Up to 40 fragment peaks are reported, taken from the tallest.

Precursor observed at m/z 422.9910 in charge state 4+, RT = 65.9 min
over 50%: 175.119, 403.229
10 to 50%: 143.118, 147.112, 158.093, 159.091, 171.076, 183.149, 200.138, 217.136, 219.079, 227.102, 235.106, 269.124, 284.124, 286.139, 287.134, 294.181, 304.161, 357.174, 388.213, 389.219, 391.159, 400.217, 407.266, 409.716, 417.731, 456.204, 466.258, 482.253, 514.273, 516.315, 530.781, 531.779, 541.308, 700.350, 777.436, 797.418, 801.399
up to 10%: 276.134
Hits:
- GLDVRVHGEPLLVER (prob. 99%)
Modifications: none
Calculated mass: 1687.9370 Da
Mass error: -1.2 ppm
Share of listed intensity explained: 51%
Backbone bonds with an ion: 10 of 14
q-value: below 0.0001
Protein match: Tumor-associated calcium signal transducer 2 (TACSTD2, A0A9L0RQH5)
Position in protein: 241-255
Organism: Equus caballus
Observed mass: 1687.935 Da
Order not fixed by the main ion series: G1-D3, V4-R5, V6-H7
Labelled peaks: 143.118 [a2] | 158.093 [y1-NH3] | 175.119 [y1] | 227.102 [EP internal] | 284.124 [GEP internal] | 286.139 [b3] | 287.134 [y2-NH3] | 304.161 [y2] | 389.219 [b7 2+] | 403.229 [y3] | 417.731 [b8 2+] | 482.253 [b9 2+] | 516.315 [y4] | 530.781 [b10 2+] | 541.308 [b5] | 777.436 [b7]

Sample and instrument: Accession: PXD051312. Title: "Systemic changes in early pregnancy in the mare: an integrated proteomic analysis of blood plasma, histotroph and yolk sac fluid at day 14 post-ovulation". The biological material was derived from Equus caballus. Enzymatic digestion was performed using trypsin. The fragments were produced by HCD.